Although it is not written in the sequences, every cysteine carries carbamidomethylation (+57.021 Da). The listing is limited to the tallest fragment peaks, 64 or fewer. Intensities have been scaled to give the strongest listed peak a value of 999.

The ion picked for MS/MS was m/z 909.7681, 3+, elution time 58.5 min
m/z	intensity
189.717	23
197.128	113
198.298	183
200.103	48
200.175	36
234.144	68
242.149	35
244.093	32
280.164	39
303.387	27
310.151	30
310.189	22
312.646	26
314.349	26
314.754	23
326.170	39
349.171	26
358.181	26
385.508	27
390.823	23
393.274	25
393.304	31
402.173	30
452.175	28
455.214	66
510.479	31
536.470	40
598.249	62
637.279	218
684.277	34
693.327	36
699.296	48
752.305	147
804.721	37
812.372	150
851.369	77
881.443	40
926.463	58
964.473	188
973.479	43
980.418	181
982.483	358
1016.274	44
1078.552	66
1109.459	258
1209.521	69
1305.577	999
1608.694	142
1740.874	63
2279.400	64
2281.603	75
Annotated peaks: 234.144 = y2, 349.171 = y3, 637.279 = y6, 752.305 = y7, 851.369 = y8, 980.418 = y9, 1109.459 = y10, 1305.577 = y12, 699.296 = b6, 812.372 = b7, 982.483 = b9, 964.473 = b9-H2O, 197.128 = int(PV), 200.103 = int(QA), 242.149 = int(LQ), 244.093 = int(NE), 326.170 = int(PVE), 455.214 = int(PVEE), 598.249 = int(PEQNE)
Candidate sequences:
#1 TPEQNELLGLQAQPVEEVDNSSDSK (0.90)
Mods: none; Precursor error: -2.1 ppm; Intensity explained: 68%; Bonds covered: 11 of 24; From protein: Putative zinc finger protein (A0A3Q0KMC4); Taxon: Schistosoma mansoni; Neutral mass: 2726.282 Da; Stretches of unproven order: T1-E6, L8-G9, L10-Q13, P14-V15, N20-S22, S24-K25

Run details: The biological source of the sample is Schistosoma mansoni. Conditions of this sample: material: esophageal fragment of adult worm; time: adult, 45 days after mouse infection. For digestion, trypsin was used. Acquisition was done on Q Exactive HF.